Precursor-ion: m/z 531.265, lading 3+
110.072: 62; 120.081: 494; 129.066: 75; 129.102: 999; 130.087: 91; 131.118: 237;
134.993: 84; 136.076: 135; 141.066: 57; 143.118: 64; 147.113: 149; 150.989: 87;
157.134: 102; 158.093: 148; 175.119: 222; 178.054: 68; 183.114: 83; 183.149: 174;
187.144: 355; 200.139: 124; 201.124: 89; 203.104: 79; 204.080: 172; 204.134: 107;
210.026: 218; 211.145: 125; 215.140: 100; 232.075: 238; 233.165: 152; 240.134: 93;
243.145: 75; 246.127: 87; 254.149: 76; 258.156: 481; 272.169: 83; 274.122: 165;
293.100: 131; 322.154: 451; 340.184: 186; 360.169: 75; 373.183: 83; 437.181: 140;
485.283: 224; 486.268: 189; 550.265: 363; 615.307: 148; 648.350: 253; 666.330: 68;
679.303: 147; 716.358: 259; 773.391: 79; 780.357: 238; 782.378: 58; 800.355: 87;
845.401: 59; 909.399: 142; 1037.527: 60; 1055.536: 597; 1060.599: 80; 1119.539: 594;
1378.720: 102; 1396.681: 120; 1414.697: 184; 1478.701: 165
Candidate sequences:
1. IC[Carbamidomethyl]AKPLETELDM[Oxidation]R | almost certain
PTMs: carbamidomethylation on C2 and oxidation on M12; Chemical formula: C66H114N18O23S2; Theoretical neutral mass: 1590.7746 Da; Protein match: ADP-ribosylation factor guanine nucleotide-exchange factor SEC7 (SEC7, P11075); Protein positions: 510-522; Order not fixed by the main ion series: A3-K4, P5-L6
Ions assigned: 1055.54 (y9-CH4SO) | 1119.54 (y9) | 258.16 (y2-CH4SO) | 322.15 (y2) | 550.27 (y4) | 716.36 (y6-CH4SO) | 780.36 (y6) | 175.12 (y1) | 486.27 (y4-CH4SO) | 340.18 (PLE internal) | 1414.70 (y12-CH4SO) | 274.12 (b2) | 1478.70 (y12) | 615.31 (y5-CH4SO) | 158.09 (y1-NH3) | 679.30 (y5) | 909.40 (y7) | 437.18 (y3) | 246.13 (a2) | 373.18 (y3-CH4SO) | 360.17 (C[Carbamidomethyl]AK internal) | 845.40 (y7-CH4SO)

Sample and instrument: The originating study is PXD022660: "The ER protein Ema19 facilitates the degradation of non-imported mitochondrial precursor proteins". Organisms in this study: Chlamydomonas reinhardtii and Saccharomyces cerevisiae. Experimental condition: material: cell lysate; medium: full medium with 2% glucose; extract: GFP-Trap co-immunoprecipitation, on-bead tryptic digest. The peptides result from digestion with trypsin. Instrument: Q Exactive HF. Note that fragments of known charge are reported as if singly charged.